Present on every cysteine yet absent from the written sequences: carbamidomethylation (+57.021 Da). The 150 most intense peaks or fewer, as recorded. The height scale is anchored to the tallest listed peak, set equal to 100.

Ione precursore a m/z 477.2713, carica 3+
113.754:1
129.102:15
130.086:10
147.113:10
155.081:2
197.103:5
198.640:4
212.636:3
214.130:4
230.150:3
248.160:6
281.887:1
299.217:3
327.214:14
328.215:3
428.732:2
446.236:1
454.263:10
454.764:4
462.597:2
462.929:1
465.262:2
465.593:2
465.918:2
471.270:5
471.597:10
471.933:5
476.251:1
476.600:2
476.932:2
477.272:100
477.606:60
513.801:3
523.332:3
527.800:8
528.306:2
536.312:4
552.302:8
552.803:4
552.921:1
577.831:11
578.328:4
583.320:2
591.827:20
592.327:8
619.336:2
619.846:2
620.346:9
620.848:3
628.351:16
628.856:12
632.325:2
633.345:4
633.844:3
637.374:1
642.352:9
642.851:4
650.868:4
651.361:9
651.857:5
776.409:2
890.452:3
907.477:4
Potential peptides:
1) GRIPVNNRFQTK - 99%
Modifications: none | Monoisotopic mass: 1428.7950 Da | Bonds covered: 9 of 11 | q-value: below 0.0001 | Taxon: Mus musculus | Precursor neutral mass: 1428.792 Da
Labelled peaks:
  129.102 y1-H2O
  130.086 y1-NH3
  147.113 y1
  197.103 b2-NH3
  212.636 b4++
  214.130 b2
  230.150 y2-H2O
  248.160 y2
  299.217 a3
  327.214 b3
  328.215 b3 iso1
  454.263 b8++
  454.764 b8++ iso1
  471.270 parent-H2O+++
  471.597 parent-NH3+++
  471.933 parent-NH3+++ iso1
  477.272 parent+++
  477.606 parent+++ iso1
  523.332 b5
  527.800 b9++
  528.306 b9++ iso1
  552.302 y9++
  552.803 y9++ iso1
  583.320 b10-NH3++
  591.827 b10++
  592.327 b10++ iso1
  620.346 b6-NH3
  633.345 b11-H2O++
  633.844 b11-H2O++ iso1
  637.374 b6
  642.352 b11++
  642.851 b11++ iso1
  776.409 y6-NH3
  890.452 y7-NH3
  907.477 y7

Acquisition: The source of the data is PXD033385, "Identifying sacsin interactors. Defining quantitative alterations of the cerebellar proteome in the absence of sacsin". The study covers Homo sapiens and Mus musculus. Experimental condition: strain: C57BL/6; material: cerebellum; genotype: Sacs knockout; extract: whole tissue lysate (8 M urea); method: Orbitrap Exploris 480. Enzymatic digestion was performed using trypsin. The data were collected using HCD fragmentation.